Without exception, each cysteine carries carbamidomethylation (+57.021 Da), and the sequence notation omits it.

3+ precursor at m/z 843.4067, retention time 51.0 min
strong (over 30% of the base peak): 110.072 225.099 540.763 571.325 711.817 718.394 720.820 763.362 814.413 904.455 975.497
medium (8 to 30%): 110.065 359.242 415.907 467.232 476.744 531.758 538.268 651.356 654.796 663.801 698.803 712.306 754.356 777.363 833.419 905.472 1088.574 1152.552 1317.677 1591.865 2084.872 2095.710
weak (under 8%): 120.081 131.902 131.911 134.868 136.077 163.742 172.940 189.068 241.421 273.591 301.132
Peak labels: 359.242 -> y3 +LAR; 571.325 -> y5 +PD; 718.394 -> y6 +F; 833.419 -> y7 +D; 904.455 -> y8 +A; 975.497 -> y9 +A; 1088.574 -> y10 +I; 1317.677 -> y12 +DN; 1152.552 -> y20²⁺; 225.099 -> b2 +HS; 467.232 -> b4 +LE; 538.268 -> b5 +A; 651.356 -> b6 +I; 814.413 -> b7 +Y; 540.763 -> b9²⁺ +HE; 663.801 -> b11²⁺ +MD; 720.820 -> b12²⁺ +N; 777.363 -> b13²⁺ +I; 531.758 -> b9-H2O²⁺; 654.796 -> b11-H2O²⁺; 711.817 -> b12-H2O²⁺; 712.306 -> b12-NH3²⁺; 301.132 -> int. YH; 110.072 -> Imm-H; 120.081 -> Imm-F; 136.077 -> Imm-Y
Assignment: HSLEAIYHEMDNIAADFPDLAR
Estimated confidence: 99%
Competing matches: nothing close
Monoisotopic mass: 2527.1802 Da
Error: +7.2 ppm
Intensity explained: 83%
Cleavages seen: 15 of 21
Protein match: Carboxypeptidase A4 (CPA4, Q9UI42)
Taxon: Homo sapiens
Neutral mass: 2527.198 Da
Stretches of unproven order: H1-S2, L3-E4, H8-E9, P18-D19, L20-R22

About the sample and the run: The sample is from Homo sapiens. How were the ions fragmented? By HCD.